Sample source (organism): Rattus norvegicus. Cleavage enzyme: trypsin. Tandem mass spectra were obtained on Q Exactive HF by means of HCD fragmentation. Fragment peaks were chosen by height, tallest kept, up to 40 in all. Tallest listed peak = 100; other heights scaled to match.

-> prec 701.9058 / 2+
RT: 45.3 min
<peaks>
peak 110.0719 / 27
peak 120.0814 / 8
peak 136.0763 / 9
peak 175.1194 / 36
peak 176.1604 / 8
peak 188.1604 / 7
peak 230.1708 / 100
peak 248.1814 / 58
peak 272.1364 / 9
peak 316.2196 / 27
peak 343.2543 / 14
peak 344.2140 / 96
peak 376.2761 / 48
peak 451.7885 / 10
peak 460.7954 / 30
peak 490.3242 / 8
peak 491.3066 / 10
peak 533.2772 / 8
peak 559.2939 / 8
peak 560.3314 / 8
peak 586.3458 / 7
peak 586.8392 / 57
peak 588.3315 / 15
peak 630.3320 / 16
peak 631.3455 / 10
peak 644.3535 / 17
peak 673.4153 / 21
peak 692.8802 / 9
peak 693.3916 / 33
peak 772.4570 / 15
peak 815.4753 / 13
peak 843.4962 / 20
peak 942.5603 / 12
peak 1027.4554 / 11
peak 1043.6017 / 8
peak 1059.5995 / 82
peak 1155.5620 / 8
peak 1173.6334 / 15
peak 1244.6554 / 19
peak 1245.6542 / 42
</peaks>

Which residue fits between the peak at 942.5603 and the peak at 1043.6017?
For a gap of 101.0414, the match is threonine (T), with residue mass 101.0477.

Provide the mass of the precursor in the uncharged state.
The value is 1401.797 Da, the product of (m/z − 1.00728) and 2.

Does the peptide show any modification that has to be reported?
Yes, this peptide carries a TMT 6/10/11-plex tag on the N-terminus.

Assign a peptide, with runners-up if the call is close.
1) (tmt)-NPFLAAVTANR, 0.99

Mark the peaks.
230.1708 (whole tag); 344.2140 (b1); 1059.5995 (y10); 175.1194 (y1); 693.3916 (prec-17^2); 316.2196 (a1); 843.4962 (b6); 772.4570 (b5); 588.3315 (b3); 815.4753 (y8); 942.5603 (b7); 631.3455 (y6); 272.1364 (y2-17); 120.0814 (immonium F); 560.3314 (a3); 1043.6017 (b8)